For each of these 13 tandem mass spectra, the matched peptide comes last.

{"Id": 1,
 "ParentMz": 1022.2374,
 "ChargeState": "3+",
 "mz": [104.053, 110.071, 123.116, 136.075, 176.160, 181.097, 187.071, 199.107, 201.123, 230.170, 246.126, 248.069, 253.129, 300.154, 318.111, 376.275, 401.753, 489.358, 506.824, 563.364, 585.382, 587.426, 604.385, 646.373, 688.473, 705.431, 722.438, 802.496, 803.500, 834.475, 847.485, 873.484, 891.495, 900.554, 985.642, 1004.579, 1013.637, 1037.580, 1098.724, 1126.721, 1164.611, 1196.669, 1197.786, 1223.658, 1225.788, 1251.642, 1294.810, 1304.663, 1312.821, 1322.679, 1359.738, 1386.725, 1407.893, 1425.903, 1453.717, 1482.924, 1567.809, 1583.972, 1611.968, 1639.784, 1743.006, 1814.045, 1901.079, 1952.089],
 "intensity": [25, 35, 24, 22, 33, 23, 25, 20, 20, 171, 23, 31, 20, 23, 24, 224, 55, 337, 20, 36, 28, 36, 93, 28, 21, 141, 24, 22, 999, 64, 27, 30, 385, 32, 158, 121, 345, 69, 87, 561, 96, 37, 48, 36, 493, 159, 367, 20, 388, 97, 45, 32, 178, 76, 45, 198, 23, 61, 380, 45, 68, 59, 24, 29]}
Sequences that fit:
* (+229.16)-K(+229.16)TDPILVSLGEMASC(+57.02)IGETDLK(+229.16): almost certain, 99%
Marked peaks: 803.500 b3; 1126.721 b6; 1225.788 b7; 1312.821 b8; 891.495 y6; 1611.968 b11; 1294.810 b8-H2O; 1013.637 b5; 489.358 y2; 376.275 y1; 1482.924 b10; 1407.893 b9-H2O; 230.170 tag ion; 1251.642 y9; 985.642 a5; 705.431 y4; 1004.579 y7; 1322.679 y10; 1164.611 y8; 604.385 y3; 1098.724 a6; 1425.903 b9; 1743.006 b12; 834.475 y5; 1583.972 a11; 1814.045 b13; 1197.786 a7; 1639.784 y13; 1453.717 y11; 587.426 b1; 900.554 b4; 248.069 internal SC(+57.02); 873.484 y6-H2O; 187.071 internal GE; 104.053 M immonium; 1901.079 b14; 318.111 internal GEM; 300.154 internal LGE; 688.473 b2; 201.123 internal SL; 1304.663 y10-H2O

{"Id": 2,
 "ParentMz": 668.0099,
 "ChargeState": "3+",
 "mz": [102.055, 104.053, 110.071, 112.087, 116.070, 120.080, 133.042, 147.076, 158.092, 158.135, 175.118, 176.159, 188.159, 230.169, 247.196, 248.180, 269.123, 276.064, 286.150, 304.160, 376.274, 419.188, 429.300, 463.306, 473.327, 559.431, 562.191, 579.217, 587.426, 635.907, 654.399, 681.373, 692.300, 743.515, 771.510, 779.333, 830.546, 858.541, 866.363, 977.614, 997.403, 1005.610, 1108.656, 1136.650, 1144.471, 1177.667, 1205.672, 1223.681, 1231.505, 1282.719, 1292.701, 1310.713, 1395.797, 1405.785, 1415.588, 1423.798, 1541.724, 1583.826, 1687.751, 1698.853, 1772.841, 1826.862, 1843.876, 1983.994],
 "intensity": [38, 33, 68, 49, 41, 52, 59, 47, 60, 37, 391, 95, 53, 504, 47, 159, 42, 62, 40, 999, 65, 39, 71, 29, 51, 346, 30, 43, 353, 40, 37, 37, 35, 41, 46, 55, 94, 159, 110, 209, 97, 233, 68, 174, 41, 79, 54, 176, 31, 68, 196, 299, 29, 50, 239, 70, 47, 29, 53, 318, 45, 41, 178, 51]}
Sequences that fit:
* (+229.16)-K(+229.16)PSSFMSSIC(+57.02)DER: almost certain, 99%
Marked peaks: 304.160 y2; 230.169 tag ion; 175.118 y1; 587.426 b1; 559.431 a1; 1698.853 b11; 1310.713 b8; 1415.588 y12; 1005.610 b5; 977.614 a5; 1292.701 b8-H2O; 1223.681 b7; 1136.650 b6; 858.541 b4; 866.363 y7; 997.403 y8; 830.546 a4; 1423.798 b9; 1108.656 a6; 1282.719 a8; 276.064 internal C(+57.02)D; 158.092 y1-NH3; 133.042 C(cam) immonium; 779.333 y6; 1205.672 b7-H2O; 120.080 F immonium; 1405.785 b9-H2O; 112.087 R-NH3 immonium; 771.510 b3; 579.217 y4; 743.515 a3; 1144.471 y9; 286.150 y2-H2O; 419.188 y3; 102.055 E immonium; 692.300 y5; 104.053 M immonium; 1231.505 y10; 562.191 y4-NH3; 1395.797 a9; 1583.826 b10

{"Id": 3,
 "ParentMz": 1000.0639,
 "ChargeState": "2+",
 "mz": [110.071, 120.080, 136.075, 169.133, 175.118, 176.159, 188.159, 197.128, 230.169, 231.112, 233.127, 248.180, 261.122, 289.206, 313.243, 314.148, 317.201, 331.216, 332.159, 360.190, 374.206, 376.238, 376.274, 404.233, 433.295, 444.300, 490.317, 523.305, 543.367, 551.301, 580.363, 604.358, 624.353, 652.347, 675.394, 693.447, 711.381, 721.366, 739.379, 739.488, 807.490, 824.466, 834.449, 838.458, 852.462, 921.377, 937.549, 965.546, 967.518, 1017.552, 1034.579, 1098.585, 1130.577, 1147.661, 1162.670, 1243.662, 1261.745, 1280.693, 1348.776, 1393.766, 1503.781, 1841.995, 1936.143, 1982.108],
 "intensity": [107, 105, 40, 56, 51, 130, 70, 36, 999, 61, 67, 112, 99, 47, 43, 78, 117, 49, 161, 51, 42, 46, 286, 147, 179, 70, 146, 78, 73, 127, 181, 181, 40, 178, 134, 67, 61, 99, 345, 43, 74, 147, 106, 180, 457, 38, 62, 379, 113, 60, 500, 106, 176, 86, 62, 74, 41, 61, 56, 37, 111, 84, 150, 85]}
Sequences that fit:
* (+229.16)-SSFTSLLPVYANNK(+229.16): almost certain, 99%
Marked peaks: 230.169 tag ion; 1034.579 y7; 852.462 b6; 965.546 b7; 739.379 b5; 376.274 y1; 604.358 y3; 838.458 y5; 652.347 b4; 404.233 b2; 824.466 a6; 490.317 y2; 675.394 y4; 551.301 b3; 317.201 b1; 834.449 b6-H2O; 120.080 F immonium; 721.366 b5-H2O; 1147.661 y8; 523.305 a3; 937.549 a7; 711.381 a5; 1017.552 y7-NH3; 169.133 internal PV-CO; 360.190 internal PVY; 289.206 a1; 376.238 a2; 624.353 a4; 136.075 Y immonium; 197.128 internal PV

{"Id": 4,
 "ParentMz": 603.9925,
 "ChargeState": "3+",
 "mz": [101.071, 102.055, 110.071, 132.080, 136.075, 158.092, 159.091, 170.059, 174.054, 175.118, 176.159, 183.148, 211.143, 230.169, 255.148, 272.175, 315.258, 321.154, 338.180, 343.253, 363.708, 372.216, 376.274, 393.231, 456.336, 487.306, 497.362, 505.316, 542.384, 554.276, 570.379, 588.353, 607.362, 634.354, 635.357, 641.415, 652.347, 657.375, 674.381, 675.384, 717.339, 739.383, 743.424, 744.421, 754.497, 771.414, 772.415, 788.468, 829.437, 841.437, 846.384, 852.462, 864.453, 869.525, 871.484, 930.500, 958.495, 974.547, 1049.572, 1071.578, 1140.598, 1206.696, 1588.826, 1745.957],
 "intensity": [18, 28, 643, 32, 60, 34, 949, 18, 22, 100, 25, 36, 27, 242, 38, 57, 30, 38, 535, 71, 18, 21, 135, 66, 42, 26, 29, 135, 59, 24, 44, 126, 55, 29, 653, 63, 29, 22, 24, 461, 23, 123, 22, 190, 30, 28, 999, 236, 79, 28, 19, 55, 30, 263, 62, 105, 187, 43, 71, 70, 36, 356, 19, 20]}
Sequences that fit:
* (+229.16)-YLEHWLSM(+15.99)EK(+229.16): almost certain, 99%
Marked peaks: 772.415 b4; 159.091 W immonium; 635.357 b3; 110.071 H immonium; 675.384 y4-CH4SO; 230.169 tag ion; 788.468 y5-CH4SO; 744.421 a4; 958.495 b5; 376.274 y1; 505.316 y2; 588.353 y3-CH4SO; 739.383 y4; 930.500 a5; 1071.578 b6; 393.231 b1; 136.075 Y immonium; 852.462 y5; 607.362 a3; 974.547 y6-CH4SO; 1140.598 b7-H2O; 652.347 y3; 102.055 E immonium; 487.306 y2-H2O

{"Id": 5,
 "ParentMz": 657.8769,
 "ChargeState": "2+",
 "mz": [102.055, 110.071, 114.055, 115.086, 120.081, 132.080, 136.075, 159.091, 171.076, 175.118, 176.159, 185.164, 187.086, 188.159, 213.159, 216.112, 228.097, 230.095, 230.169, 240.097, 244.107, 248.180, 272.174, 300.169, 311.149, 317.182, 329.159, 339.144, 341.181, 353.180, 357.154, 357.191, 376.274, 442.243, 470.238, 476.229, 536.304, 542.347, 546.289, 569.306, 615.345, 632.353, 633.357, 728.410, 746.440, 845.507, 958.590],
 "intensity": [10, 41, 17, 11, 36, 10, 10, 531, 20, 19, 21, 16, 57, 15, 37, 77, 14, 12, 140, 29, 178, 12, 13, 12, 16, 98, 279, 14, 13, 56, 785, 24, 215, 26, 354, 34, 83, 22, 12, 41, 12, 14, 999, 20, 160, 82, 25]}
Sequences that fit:
* (+42.01)-AGWIVIPC(+57.02)K(+229.16): almost certain, 99%
Marked peaks: 633.357 y3; 357.154 b3; 159.091 W immonium; 470.238 b4; 329.159 a3; 376.274 y1; 244.107 internal GW; 746.440 y4; 230.169 tag ion; 536.304 y2; 845.507 y5; 216.112 internal GW-CO; 569.306 b5; 213.159 internal IV; 442.243 a4; 958.590 y6; 357.191 internal GWI; 171.076 b2; 114.055 b1; 185.164 internal IV-CO; 339.144 b3-H2O; 272.174 internal WI-CO; 300.169 internal WI; 615.345 y3-H2O

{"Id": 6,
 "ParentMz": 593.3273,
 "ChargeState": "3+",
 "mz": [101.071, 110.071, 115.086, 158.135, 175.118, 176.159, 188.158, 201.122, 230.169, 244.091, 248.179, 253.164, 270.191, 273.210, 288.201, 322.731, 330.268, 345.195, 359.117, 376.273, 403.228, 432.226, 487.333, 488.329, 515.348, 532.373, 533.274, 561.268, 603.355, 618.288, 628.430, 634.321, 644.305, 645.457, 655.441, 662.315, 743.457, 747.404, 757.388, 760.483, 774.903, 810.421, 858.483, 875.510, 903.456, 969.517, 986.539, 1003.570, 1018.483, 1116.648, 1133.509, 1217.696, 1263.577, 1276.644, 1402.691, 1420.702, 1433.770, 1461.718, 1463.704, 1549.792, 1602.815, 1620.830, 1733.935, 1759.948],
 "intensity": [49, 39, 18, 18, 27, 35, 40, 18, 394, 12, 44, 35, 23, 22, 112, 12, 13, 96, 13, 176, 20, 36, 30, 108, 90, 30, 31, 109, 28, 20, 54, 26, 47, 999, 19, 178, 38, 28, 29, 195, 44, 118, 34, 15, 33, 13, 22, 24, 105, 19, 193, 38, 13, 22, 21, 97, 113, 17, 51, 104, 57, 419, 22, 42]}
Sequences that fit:
* (+229.16)-DSETLQDDLRK(+229.16): almost certain, 99%
Marked peaks: 645.457 y3; 230.169 tag ion; 760.483 y4; 1133.509 b8; 662.315 b4; 376.273 y1; 1433.770 y10; 561.268 b3; 1018.483 b7; 345.195 b1; 515.348 y2-NH3; 628.430 y3-NH3; 101.071 Q immonium; 644.305 b4-H2O; 1217.696 y8; 743.457 y4-NH3; 432.226 b2; 858.483 y5-NH3; 903.456 b6; 533.274 a3; 532.373 y2; 757.388 b5-H2O; 634.321 a4; 1003.570 y6; 270.191 internal LR; 986.539 y6-NH3; 1402.691 b10; 1116.648 y7; 875.510 y5; 359.117 internal QDD; 244.091 internal QD

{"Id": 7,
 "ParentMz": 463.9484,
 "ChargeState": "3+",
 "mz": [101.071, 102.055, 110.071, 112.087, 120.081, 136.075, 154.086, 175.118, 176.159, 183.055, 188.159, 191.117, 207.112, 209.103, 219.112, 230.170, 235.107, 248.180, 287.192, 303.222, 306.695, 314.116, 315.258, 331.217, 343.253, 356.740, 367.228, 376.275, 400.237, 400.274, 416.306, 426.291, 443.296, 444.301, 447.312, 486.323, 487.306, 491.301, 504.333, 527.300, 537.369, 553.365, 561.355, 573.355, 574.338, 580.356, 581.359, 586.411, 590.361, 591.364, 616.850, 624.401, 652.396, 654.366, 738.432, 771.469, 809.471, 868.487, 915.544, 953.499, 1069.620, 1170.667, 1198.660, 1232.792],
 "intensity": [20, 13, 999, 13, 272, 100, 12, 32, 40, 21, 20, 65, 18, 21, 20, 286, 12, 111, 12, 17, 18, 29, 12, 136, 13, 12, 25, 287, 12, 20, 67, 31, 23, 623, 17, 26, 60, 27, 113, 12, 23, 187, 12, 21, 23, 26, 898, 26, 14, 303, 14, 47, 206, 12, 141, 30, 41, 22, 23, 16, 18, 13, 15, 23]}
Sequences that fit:
* (+229.16)-TIHAFSQK(+229.16): almost certain, 99%
Marked peaks: 110.071 H immonium; 581.359 b3; 444.301 b2; 591.364 y3; 376.275 y1; 230.170 tag ion; 120.081 F immonium; 652.396 b4; 553.365 a3; 738.432 y4; 331.217 b1; 504.333 y2; 416.306 a2; 191.117 internal AF-CO; 487.306 y2-NH3; 624.401 a4; 809.471 y5; 426.291 b2-H2O; 486.323 y2-H2O; 574.338 y3-NH3; 868.487 b6-H2O; 573.355 y3-H2O; 209.103 internal HA; 101.071 Q immonium; 219.112 internal AF; 207.112 internal FS-CO; 303.222 a1; 235.107 internal FS; 400.237 b5++

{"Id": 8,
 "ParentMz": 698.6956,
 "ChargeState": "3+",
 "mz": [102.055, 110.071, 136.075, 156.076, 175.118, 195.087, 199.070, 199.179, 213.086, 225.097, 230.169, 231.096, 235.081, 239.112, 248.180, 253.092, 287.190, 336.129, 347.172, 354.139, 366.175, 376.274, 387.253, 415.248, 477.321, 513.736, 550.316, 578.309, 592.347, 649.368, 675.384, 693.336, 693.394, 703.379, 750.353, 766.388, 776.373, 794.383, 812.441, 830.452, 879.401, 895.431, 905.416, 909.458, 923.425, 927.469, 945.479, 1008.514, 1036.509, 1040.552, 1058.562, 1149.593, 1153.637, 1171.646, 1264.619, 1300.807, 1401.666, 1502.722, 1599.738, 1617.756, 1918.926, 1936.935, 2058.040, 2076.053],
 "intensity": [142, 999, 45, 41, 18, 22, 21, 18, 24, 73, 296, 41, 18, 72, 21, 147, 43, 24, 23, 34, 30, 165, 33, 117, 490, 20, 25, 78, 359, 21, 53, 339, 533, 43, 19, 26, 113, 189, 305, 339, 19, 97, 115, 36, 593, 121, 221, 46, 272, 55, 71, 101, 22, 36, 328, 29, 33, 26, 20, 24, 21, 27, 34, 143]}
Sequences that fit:
* (+229.16)-GQYDTELLDHTDTK(+229.16): almost certain, 99%
Marked peaks: 110.071 H immonium; 923.425 b6; 693.394 y4; 477.321 y2; 592.347 y3; 830.452 y5; 693.336 b4; 1264.619 b9; 812.441 y5-H2O; 230.169 tag ion; 1036.509 b7; 945.479 y6; 794.383 b5; 376.274 y1; 253.092 internal DH; 102.055 E immonium; 927.469 y6-H2O; 415.248 b2; 905.416 b6-H2O; 776.373 b5-H2O; 1149.593 b8; 895.431 y13-H2O++; 578.309 b3; 225.097 internal DH-CO; 239.112 internal HT; 1058.562 y7; 1040.552 y7-H2O; 675.384 y4-H2O; 1008.514 a7; 136.075 Y immonium; 287.190 b1; 231.096 internal TE; 1171.646 y8; 354.139 internal DHT; 387.253 a2; 1401.666 b10; 366.175 internal LDH; 766.388 a5; 1502.722 b11; 550.316 a3; 336.129 internal DHT-H2O; 213.086 internal TE-H2O; 1617.756 b12; 1153.637 y8-H2O; 1599.738 b12-H2O

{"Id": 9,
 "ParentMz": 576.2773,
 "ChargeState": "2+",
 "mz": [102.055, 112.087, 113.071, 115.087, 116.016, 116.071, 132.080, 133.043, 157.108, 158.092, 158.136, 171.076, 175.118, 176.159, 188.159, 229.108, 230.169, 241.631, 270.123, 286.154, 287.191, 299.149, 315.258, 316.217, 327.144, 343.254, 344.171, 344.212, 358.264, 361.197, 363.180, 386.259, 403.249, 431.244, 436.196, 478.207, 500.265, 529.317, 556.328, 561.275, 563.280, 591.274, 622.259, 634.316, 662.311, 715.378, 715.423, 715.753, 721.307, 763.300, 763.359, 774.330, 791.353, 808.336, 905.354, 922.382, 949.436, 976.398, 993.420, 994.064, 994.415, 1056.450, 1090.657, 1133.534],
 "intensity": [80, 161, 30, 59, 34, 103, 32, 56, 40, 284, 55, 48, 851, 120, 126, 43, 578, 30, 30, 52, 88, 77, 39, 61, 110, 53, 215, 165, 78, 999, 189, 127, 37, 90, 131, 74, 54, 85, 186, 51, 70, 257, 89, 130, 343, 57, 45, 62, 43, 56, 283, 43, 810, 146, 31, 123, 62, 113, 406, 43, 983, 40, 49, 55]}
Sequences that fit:
* (+229.16)-NSC(+57.02)AEWR: almost certain, 99%
Marked peaks: 361.197 y2; 175.118 y1; 791.353 b5; 230.169 tag ion; 662.311 b4; 158.092 y1-NH3; 763.359 a5; 591.274 b3; 344.171 y2-NH3; 344.212 b1; 112.087 R-NH3 immonium; 808.336 y6; 634.316 a4; 431.244 b2; 102.055 E immonium; 563.280 a3; 316.217 a1; 133.043 C(cam) immonium; 561.275 y4; 774.330 b5-NH3; 721.307 y5; 157.108 y1-H2O; 403.249 a2

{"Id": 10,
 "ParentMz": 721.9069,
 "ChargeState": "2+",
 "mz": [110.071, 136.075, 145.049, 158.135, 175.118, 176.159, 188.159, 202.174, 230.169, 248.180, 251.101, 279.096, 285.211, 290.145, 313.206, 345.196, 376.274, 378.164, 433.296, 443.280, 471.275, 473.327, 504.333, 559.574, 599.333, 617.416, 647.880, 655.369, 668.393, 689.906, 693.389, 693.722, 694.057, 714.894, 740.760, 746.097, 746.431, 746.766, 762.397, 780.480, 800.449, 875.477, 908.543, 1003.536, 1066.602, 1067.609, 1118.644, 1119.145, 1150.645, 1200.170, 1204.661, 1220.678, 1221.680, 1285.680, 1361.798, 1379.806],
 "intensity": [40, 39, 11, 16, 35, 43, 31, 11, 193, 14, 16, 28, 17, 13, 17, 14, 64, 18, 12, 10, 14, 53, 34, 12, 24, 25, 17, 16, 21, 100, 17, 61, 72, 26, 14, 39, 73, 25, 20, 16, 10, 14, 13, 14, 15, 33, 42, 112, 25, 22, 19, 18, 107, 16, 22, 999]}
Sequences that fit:
* (+229.16)-M(+15.99)GTQYLQK(+229.16): highly likely, 90%
Marked peaks: 230.169 tag ion; 689.906 parent-CH4SO++; 376.274 y1; 136.075 Y immonium; 504.333 y2; 617.416 y3; 599.333 b4-CH4SO; 762.397 b5-CH4SO; 780.480 y4; 1066.602 y7; 1003.536 b7-CH4SO; 471.275 b3-CH4SO; 875.477 b6-CH4SO; 908.543 y5

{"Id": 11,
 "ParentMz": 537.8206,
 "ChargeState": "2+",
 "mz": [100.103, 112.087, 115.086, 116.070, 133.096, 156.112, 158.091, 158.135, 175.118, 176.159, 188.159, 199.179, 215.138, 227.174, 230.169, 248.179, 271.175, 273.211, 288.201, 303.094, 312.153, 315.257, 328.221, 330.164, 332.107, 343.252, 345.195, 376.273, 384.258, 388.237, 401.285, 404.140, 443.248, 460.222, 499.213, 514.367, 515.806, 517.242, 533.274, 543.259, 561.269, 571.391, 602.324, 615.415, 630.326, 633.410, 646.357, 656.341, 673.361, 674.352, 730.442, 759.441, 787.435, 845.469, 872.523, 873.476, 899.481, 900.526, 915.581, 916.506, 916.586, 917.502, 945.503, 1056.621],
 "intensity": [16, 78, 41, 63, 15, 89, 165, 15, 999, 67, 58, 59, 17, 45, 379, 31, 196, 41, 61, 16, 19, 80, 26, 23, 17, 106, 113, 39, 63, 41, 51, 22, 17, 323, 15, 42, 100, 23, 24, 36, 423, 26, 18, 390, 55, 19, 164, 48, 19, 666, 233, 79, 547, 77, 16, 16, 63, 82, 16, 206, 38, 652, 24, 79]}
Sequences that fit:
* (+229.16)-DDTILLR: almost certain, 99%
Marked peaks: 175.118 y1; 674.352 b4; 787.435 b5; 561.269 b3; 615.415 y5; 230.169 tag ion; 460.222 b2; 730.442 y6; 271.175 y2-NH3; 158.091 y1-NH3; 646.357 a4; 345.195 b1; 900.526 b6; 759.441 a5; 112.087 R-NH3 immonium; 384.258 y3-NH3; 288.201 y2; 199.179 internal IL-CO; 401.285 y3; 656.341 b4-H2O; 227.174 internal IL; 514.367 y4; 543.259 b3-H2O; 328.221 internal TIL; 533.274 a3; 330.164 internal DTI; 312.153 internal DTI-H2O; 215.138 internal TI; 443.248 internal DTIL; 872.523 a6

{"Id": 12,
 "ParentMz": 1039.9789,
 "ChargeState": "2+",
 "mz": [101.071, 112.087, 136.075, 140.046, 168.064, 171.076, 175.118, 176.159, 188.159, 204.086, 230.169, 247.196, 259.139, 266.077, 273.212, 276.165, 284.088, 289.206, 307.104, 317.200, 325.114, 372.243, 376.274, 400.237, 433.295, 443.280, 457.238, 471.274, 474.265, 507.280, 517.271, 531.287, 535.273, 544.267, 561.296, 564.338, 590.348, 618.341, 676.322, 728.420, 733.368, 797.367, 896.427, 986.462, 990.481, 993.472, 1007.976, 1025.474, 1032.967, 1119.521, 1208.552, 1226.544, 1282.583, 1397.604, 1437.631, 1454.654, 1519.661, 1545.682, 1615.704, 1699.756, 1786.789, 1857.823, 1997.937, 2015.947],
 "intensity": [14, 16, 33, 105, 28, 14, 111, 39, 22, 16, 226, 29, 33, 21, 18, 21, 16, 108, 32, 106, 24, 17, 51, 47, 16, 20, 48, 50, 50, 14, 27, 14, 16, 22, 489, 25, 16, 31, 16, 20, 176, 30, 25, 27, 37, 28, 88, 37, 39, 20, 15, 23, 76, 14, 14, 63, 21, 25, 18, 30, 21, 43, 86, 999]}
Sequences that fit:
* (+229.16)-SM(+15.99)AFDYESNLDSPTTR: almost certain, 99%
Marked peaks: 561.296 y5; 230.169 tag ion; 733.368 b5-CH4SO; 175.118 y1; 289.206 a1; 317.200 b1; 1007.976 parent-CH4SO++; 1282.583 y11; 1454.654 b11-CH4SO; 471.274 b3-CH4SO; 474.265 y4; 457.238 y4-NH3; 400.237 b2-CH4SO; 990.481 y9; 1025.474 b7-CH4SO; 136.075 Y immonium; 259.139 y2-NH3; 618.341 b4-CH4SO; 797.367 b5; 896.427 b6-CH4SO; 1226.544 b9-CH4SO; 544.267 y5-NH3; 276.165 y2; 1119.521 y10; 1615.704 y14; 676.322 y6; 112.087 R-NH3 immonium; 535.273 b3; 1397.604 y12; 507.280 a3

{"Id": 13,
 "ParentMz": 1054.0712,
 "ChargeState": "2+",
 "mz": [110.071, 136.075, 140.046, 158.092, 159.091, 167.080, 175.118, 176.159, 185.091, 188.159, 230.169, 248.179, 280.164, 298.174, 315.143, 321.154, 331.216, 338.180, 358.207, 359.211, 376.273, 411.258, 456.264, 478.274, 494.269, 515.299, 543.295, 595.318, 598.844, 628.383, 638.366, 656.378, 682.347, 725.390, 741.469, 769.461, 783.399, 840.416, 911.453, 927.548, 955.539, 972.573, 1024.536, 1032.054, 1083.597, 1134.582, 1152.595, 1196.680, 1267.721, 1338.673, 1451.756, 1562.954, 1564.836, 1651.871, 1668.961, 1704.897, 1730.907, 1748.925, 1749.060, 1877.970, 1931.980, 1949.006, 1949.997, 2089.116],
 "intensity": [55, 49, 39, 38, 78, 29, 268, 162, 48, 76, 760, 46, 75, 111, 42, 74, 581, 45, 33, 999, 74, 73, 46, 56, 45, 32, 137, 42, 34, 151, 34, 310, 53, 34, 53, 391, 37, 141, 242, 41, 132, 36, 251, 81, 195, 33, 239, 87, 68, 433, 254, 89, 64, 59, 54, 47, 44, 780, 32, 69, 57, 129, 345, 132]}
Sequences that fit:
* (+229.16)-EPSLLWQLAGTSTGVYR: almost certain, 99%
Marked peaks: 359.211 b1; 1748.925 y16; 230.169 tag ion; 331.216 a1; 1338.673 y12; 769.461 b5; 656.378 b4; 175.118 y1; 1451.756 y13; 1024.536 y10; 911.453 y9; 1152.595 y11; 1083.597 b7; 628.383 a4; 840.416 y8; 543.295 b3; 955.539 b6; 298.174 internal PSL; 1196.680 b8; 159.091 W immonium; 280.164 internal PSL-H2O; 321.154 y2-NH3; 411.258 internal PSLL; 1267.721 b9; 1564.836 y14; 1651.871 y15; 682.347 y6; 741.469 a5; 136.075 Y immonium; 185.091 internal PS; 456.264 b2; 494.269 y4; 338.180 y2; 1730.907 y16-H2O; 595.318 y5; 315.143 internal WQ; 927.548 a6; 158.092 y1-NH3; 783.399 y7; 638.366 b4-H2O; 725.390 internal PSLLWQ; 1134.582 y11-H2O; 515.299 a3; 167.080 internal PS-H2O

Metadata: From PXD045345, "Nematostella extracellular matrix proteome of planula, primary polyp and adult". Organism: Nematostella vectensis. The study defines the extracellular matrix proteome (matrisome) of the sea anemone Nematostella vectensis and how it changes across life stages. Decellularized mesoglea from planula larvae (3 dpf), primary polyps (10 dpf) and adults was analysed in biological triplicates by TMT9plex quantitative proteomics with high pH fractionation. Proteolysis was carried out with trypsin. Recorded on Q Exactive.